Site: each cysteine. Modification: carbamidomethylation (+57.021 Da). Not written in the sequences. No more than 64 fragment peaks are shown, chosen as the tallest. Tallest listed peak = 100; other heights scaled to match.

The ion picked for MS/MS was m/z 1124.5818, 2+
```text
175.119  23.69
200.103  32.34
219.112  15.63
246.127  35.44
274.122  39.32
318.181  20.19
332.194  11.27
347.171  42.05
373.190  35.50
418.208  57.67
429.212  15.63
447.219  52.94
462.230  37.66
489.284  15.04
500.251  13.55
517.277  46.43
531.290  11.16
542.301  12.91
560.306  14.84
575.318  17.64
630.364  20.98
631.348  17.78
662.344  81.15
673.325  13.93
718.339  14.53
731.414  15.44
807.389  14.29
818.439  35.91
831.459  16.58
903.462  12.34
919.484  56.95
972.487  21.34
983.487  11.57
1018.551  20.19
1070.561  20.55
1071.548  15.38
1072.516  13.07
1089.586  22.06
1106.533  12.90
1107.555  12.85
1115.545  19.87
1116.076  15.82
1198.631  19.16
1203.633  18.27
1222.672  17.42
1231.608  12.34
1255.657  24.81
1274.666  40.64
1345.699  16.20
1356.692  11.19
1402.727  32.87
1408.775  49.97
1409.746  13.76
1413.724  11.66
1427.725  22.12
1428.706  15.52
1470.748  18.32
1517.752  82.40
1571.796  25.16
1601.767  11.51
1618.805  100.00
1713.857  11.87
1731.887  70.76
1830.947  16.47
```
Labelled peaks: b2 at 200.10, FA internal at 219.11, FAV internal at 318.18, b3 at 347.17, b4 at 418.21, y5 at 462.23, a5 at 489.28, b5-NH3 at 500.25, b5 at 517.28, y6 at 575.32, b6 at 630.36, y7 at 662.34, b7 at 731.41, y9 at 818.44, b9 at 903.46, y10 at 919.48, y11 at 1018.55, y12 at 1089.59, precursor-NH3++ at 1116.08, y13 at 1203.63, y14 at 1274.67, y15 at 1345.70, y16 at 1402.73, y17 at 1517.75, y18-NH3 at 1601.77, y18 at 1618.81, y19-H2O at 1713.86, y19 at 1731.89, y20 at 1830.95
First choice: AQFAVLTN[Deamidated]GAANAVTGVSLGGSNK (0.99)
Modified residues: deamidation on N8
Theoretical neutral mass: 2247.1495 Da
Error: -0.2 ppm
Cleavages seen: 17 of 23
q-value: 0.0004
Observed mass: 2247.149 Da
Residues the ladder does not order: A1-Q2, G16-V17, G20-K24

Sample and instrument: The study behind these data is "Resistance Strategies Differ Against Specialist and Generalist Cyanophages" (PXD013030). The sample: organism: Synechococcus; treatment: cyanophage infection. Enzyme used for proteolysis: trypsin. Measured on Q Exactive (HCD).